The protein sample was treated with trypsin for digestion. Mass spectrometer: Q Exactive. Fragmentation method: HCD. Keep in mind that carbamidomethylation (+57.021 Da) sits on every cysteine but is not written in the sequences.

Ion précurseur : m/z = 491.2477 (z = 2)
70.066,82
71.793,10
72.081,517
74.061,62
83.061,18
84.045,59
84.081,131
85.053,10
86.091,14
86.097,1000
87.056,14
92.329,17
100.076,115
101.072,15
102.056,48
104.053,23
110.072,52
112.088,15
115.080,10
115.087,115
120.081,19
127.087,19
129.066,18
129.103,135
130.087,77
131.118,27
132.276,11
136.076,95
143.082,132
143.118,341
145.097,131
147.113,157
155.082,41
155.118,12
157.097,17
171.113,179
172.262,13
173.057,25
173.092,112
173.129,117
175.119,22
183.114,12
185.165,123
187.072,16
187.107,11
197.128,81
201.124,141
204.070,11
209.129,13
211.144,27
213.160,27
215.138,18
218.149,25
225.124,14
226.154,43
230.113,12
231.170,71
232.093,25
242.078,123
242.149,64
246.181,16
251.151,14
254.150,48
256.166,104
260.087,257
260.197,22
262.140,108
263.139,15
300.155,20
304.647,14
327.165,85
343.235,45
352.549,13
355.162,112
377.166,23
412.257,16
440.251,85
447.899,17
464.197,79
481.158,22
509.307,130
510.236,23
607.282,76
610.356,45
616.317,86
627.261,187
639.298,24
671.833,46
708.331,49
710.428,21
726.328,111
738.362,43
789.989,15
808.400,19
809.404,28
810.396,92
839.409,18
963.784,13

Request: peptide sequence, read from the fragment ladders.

Precursor m/z 491.2477, charge 2+, neutral mass 980.481 Da.

y ladder, read from the C-terminal end, beginning with water plus a proton (19.018):
y1 147.113: +128.095 = K
y2 262.140: +115.027 = D
y3 377.166: +115.026 = D
y4 464.197: +87.031 = S
y5 627.261: +163.064 = Y
y6 726.328: +99.067 = V
y7 839.409: +113.081 = L/I
Subtracting the last y ion from MH+: 142.08 = tentatively A + A

Take a proton (1.007) as the start and read the b series from the N-terminus:
b2 143.082: +142.075 = tentatively A + A
b3 256.166: +113.084 = L/I

These steps get as far as <142.075>LVYSDDK, leaving the gaps open. L is written for L/I.

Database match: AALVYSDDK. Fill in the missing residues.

AA accounts for the 142.075 gap (calc. 142.074).
The whole peptide comes to 980.481 Da, against 980.481 measured.

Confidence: 99%
Assigned peaks: imm(L/I) (86.097), imm(V) (72.081), y5 (627.261), y1 (147.113), y1-H2O (129.103), b2 (143.082), imm(K-NH3) (84.081), internal LV-CO (185.165), a2 (115.087), y6 (726.328), y2 (262.140), b3 (256.166), imm(Y) (136.076), y4 (464.197), y1-NH3 (130.087), internal LV (213.160), y3 (377.166), internal YSDD (481.158), y7 (839.409), internal VY (263.139)